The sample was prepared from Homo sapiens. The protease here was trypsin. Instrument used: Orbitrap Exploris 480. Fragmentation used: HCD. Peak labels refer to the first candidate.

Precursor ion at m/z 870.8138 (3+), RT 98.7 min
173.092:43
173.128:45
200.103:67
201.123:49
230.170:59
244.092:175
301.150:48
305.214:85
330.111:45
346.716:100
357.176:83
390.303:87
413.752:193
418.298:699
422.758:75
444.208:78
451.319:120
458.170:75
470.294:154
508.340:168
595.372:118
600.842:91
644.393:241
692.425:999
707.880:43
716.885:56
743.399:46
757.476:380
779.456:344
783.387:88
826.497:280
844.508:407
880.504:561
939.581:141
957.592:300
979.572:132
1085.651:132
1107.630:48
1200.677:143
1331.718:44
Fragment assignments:
internal TA	173.092
internal IS-CO	173.128
internal AQ	200.103
internal IS	201.123
internal QD	244.092
internal TAQ	301.150
cleaved tag	305.214
y4^2	346.716
internal IQD	357.176
a1	390.303
b1	418.298
internal SIQD	444.208
y1	451.319
y2	508.340
y3	595.372
b3	644.393
y4	692.425
b4	757.476
y5	779.456
b5-H2O	826.497
b5	844.508
y6	880.504
b6-H2O	939.581
b6	957.592
y7	979.572
b7	1085.651
y8	1107.630
b8	1200.677
b9	1331.718
Interpretation: (tmtpro)-IPEISIQDMTAQVTSPSGK(tmtpro) (prob. 99%)
Formula: C101[13C]14H194N24[15N]4O37S; Calculated monoisotopic mass: 2609.4231 Da; Mass error: -1.4 ppm; Backbone bonds with an ion: 16 of 18; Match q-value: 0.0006; Protein match: Filamin-A (FLNA, P21333); Neutral mass: 2609.420 Da; Order not shown by the fragments: P2-E3, T10-A11